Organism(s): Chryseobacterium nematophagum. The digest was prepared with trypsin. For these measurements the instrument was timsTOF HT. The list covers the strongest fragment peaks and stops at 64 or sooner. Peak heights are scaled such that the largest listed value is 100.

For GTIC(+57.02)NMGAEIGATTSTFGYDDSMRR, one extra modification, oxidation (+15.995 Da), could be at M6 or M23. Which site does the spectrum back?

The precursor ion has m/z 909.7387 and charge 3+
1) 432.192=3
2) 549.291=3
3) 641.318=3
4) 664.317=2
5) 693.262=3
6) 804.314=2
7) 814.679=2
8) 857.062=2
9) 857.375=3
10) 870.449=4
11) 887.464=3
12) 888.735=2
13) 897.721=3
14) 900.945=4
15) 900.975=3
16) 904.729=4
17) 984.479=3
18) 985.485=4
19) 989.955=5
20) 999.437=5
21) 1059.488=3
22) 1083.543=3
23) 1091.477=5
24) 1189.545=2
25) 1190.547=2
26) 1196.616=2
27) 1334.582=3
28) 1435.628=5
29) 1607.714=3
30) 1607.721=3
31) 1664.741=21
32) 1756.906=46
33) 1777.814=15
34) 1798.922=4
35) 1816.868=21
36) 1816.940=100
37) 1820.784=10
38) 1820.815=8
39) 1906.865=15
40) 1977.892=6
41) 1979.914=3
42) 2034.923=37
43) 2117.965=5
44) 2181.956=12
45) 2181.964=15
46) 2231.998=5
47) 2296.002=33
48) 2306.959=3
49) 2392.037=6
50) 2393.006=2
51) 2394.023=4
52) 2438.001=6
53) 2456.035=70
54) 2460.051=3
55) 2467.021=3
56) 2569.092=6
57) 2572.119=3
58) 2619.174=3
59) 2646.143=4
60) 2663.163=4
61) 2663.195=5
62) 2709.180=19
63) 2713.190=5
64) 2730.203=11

When tested against y15 at 1664.741, y16 at 1777.814 and y19 at 2034.923, the placement at M6 holds and the placement at M23 does not. GTIC(+57.02)NM(+15.99)GAEIGATTSTFGYDDSMRR, modified at M6.

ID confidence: firm, 99%
Fragment ions: 432.192 [b4], 549.291 [y4], 664.317 [y5], 693.262 [b6], 804.314 [b8-17], 999.437 [y8], 1059.488 [y20-64^2], 1091.477 [y20^2], 1334.582 [y11], 1435.628 [y12], 1607.714 [y14], 1664.741 [y15], 1777.814 [y16], 1906.865 [y17], 1977.892 [y18], 2034.923 [y19], 2117.965 [y20-64], 2181.956 [y20], 2231.998 [y21-64], 2296.002 [y21], 2392.037 [y22-64], 2438.001 [y22-18], 2456.035 [y22], 2569.092 [y23]